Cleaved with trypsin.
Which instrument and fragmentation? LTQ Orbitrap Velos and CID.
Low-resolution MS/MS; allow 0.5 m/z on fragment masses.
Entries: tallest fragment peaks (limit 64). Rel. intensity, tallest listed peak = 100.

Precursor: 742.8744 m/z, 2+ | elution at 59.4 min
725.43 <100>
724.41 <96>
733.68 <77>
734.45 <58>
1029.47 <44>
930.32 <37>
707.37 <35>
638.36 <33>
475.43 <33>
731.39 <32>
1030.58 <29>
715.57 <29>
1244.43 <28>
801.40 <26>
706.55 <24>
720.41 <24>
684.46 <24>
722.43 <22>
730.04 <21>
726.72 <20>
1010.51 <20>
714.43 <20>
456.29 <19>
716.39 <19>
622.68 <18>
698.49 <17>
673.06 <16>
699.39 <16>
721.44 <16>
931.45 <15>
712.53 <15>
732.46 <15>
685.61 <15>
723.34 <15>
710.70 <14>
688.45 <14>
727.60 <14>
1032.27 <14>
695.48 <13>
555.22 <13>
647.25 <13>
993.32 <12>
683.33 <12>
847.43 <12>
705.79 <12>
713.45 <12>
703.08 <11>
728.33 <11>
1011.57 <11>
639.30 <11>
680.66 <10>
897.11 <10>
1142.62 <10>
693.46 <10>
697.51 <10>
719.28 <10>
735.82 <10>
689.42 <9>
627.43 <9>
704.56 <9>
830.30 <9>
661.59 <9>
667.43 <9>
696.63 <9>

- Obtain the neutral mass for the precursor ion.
  M = (m/z − 1.00728) × 2 = 1483.734 Da.

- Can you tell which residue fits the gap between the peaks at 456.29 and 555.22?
  Measured gap 98.93 versus residue mass 99.07: a match to valine (V).

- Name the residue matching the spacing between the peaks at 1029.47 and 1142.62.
  Here the gap is 113.15, a match for leucine or isoleucine (L/I) with its residue mass of 113.08.

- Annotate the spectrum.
  475.43 y4 | 638.36 y5 | 801.40 y6 | 930.32 y7 | 1029.47 y8 | 1142.62 y9 | 693.46 y11++ | 456.29 b4 | 555.22 b5 | 684.46 b6 | 847.43 b7 | 1010.51 b8 | 733.68 parent-H2O++ | 639.30 y5 isotope | 931.45 y7 isotope | 1011.57 b8 isotope | 1030.58 y8 isotope

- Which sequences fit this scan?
  1. VNEIVEYYSVNR 99%

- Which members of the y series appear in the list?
  y4, y5, y6, y7, y8, y9 and y11.

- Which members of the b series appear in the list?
  b4, b5, b6, b7 and b8.

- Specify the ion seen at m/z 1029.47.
  The annotation at m/z 1029.47 is y8, which stands for the last 8 residues (VEYYSVNR), charge 1+.

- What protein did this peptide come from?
  GTPase Der (der, O51461), residues 237 to 248.